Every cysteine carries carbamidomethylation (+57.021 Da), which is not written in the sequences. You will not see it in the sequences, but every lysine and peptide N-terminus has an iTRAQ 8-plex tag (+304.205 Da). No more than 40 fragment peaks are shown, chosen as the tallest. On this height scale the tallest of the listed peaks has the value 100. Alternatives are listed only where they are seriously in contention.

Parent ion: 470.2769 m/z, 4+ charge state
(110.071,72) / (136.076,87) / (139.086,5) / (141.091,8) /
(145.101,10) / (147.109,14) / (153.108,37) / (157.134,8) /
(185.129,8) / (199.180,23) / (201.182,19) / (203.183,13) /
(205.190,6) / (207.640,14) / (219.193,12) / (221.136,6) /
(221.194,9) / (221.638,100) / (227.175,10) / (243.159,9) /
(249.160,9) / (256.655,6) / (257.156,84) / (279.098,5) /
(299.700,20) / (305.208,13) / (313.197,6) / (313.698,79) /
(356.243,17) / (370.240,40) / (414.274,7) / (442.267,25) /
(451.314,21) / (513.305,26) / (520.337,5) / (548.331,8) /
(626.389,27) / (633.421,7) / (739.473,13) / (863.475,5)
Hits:
1. HALIIYDDLS(-h2o)K	probable
PTMs: dehydration on S10; Matched intensity: 74%; Bonds covered: 8 of 10; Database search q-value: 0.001
Annotated peaks: 221.638 b1++, 136.076 immonium Y, 257.156 b2++, 313.698 b3++, 110.071 immonium H, 370.240 b4++, 626.389 b3, 513.305 b2, 442.267 b1, 199.180 int(LI-CO), 451.314 y1, 739.473 b4, 305.208 tag ion, 227.175 int(LI), 185.129 int(AL), 157.134 int(AL-CO), 633.421 y3, 414.274 a1, 279.098 int(YD), 863.475 y5, 520.337 y2

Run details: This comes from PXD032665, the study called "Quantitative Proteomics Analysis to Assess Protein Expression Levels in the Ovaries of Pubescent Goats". Species: Capra hircus. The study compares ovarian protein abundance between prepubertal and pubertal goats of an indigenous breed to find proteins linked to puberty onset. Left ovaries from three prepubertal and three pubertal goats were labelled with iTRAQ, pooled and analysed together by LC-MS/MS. Sample details: strain: Anhui white goat; material: ovary; itraq mix: prepubertal and pubertal ovaries. Proteins were proteolysed with trypsin. The experiment used Q Exactive HF as its mass spectrometer.